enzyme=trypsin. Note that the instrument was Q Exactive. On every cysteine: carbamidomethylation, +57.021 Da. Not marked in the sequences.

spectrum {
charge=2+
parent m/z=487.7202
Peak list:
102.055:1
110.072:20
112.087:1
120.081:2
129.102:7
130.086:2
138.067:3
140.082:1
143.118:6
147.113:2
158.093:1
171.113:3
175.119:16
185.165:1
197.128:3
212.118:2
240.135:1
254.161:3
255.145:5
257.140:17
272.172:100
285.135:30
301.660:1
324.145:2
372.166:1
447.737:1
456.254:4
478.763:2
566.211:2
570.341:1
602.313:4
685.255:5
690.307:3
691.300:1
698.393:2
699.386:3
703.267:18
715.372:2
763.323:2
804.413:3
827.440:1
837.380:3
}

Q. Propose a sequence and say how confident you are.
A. HFSDTDPR (confidence 0.99)

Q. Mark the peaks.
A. 272.172 [y2], 285.135 [b2], 110.072 [imm. H], 703.267 [b6], 257.140 [a2], 175.119 [y1], 685.255 [b6-H2O], 255.145 [y2-NH3], 690.307 [y6], 837.380 [y7], 254.161 [y2-H2O], 120.081 [imm. F], 158.093 [y1-NH3], 372.166 [b3], 112.087 [imm. R-NH3]